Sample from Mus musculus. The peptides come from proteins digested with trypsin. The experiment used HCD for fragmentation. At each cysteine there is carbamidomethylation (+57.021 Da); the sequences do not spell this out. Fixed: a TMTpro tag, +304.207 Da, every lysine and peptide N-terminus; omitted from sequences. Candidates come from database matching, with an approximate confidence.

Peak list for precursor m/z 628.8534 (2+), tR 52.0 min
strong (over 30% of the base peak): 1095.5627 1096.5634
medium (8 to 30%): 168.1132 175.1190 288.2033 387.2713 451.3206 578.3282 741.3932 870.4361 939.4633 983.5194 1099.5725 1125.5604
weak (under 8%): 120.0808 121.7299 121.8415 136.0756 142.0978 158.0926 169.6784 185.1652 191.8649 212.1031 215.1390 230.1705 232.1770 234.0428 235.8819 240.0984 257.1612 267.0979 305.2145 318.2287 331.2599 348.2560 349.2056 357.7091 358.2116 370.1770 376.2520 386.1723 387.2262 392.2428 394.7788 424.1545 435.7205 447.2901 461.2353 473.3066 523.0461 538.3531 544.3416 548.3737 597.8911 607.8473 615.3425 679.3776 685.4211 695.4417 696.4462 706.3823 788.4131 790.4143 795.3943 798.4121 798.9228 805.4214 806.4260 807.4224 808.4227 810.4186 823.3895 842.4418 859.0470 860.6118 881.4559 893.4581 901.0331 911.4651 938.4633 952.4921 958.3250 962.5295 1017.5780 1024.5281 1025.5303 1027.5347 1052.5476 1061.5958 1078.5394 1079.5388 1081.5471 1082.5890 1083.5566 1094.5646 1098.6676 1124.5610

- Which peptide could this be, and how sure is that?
  AAMYELVR, probability 99%

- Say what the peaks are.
  175.1190: y1 +R
387.2713: y3 +LV
679.3776: y5 +YE
810.4186: y6 +M
881.4559: y7 +A
376.2520: b1 +A
447.2901: b2 +A
578.3282: b3 +M
741.3932: b4 +Y
870.4361: b5 +E
983.5194: b6 +L
1082.5890: b7 +V
158.0926: y1-NH3
257.1612: y2-NH3
348.2560: a1
842.4418: a5
424.1545: MYE internal
136.0756: immonium Y
305.2145: whole tag

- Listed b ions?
  b1, b2, b3, b4, b5, b6 and b7.

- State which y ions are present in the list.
  y1, y3, y5, y6 and y7.

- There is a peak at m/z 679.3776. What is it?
  m/z 679.3776 is due to y5, that is, the last 5 residues (YELVR), charge 1+.